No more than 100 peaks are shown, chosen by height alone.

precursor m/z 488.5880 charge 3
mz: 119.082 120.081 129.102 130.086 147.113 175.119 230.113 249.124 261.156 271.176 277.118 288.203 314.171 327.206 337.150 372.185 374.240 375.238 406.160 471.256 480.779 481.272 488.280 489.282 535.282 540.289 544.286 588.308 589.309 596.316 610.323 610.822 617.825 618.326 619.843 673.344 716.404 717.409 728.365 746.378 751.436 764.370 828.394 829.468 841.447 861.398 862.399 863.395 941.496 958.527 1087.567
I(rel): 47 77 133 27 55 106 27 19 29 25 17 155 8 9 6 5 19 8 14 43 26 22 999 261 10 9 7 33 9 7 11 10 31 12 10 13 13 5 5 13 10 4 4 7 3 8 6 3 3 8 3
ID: TQFEELKAQQNK (high)
Modifications: none
Monoisotopic mass: 1462.7416 Da
Mass error: +0.4 ppm
Bond coverage: 7 of 11
Source protein: Nucleoprotein TPR (Tpr, F6ZDS4)
Protein's organism: Mus musculus
Precursor neutral mass: 1462.742 Da
Order taken from the database: T1-Q2, E5-L6, A8-Q10
Assignments:
mz,ion
120.08,imm. F
129.10,y1-H2O+
130.09,y1-NH3+
147.11,y1+
230.11,b2+
261.16,y2+
372.19,y3-NH3+
406.16,internal FEE
471.26,y8-NH3++
535.28,y9-H2O++
544.29,y9++
588.31,y5+
589.31,y5+ isotope
617.83,y10++
618.33,y10++ isotope
673.34,y11-NH3++
716.40,y6+
717.41,y6+ isotope
941.50,y8-NH3+
958.53,y8+
1087.57,y9+

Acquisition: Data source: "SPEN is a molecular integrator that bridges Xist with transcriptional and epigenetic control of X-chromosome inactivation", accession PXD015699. Sample species: Mus musculus. The digestion used trypsin. Data were collected with HCD fragmentation on Q Exactive HF-X.